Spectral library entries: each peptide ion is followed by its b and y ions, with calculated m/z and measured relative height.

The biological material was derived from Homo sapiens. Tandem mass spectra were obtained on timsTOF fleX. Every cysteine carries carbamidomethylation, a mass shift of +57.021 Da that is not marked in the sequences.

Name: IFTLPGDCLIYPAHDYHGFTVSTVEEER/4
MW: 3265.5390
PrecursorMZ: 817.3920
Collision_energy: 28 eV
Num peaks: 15
261.160 56 b2
362.207 93 b3
433.204 65 y3
475.292 83 b4
572.344 79 b5
627.304 64 y11^2+
661.315 100 y5
762.363 44 y6
857.419 76 b15^2+
904.423 44 b8
987.453 71 y17^2+
1007.480 86 b17^2+
1068.985 50 y18^2+
1130.591 10 b10
1303.623 29 b23^2+

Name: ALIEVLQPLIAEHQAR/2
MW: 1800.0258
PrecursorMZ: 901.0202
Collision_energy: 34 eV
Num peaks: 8
427.255 45 b4
526.324 59 b5
639.408 60 b6
711.353 53 y6
767.466 67 b7
1034.574 100 y9
1090.687 41 b10
1162.633 42 y10

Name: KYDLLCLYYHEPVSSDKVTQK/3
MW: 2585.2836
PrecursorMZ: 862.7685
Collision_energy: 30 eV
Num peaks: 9
407.193 100 b3
718.409 48 y6
749.855 79 b11^2+
840.915 62 y14^2+
991.542 26 y9
1069.539 11 b8
1088.595 48 y10
1106.043 58 b18^2+
1229.602 84 y20^2+

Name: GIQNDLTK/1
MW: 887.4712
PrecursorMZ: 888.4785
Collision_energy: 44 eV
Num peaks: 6
361.245 46 y3
476.271 100 y4
528.241 52 b5
590.314 84 y5
641.325 97 b6
742.373 94 b7

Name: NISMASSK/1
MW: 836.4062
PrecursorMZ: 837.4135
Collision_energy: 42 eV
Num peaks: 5
315.166 58 b3
446.207 100 b4
523.254 49 y5
610.286 84 y6
691.308 46 b7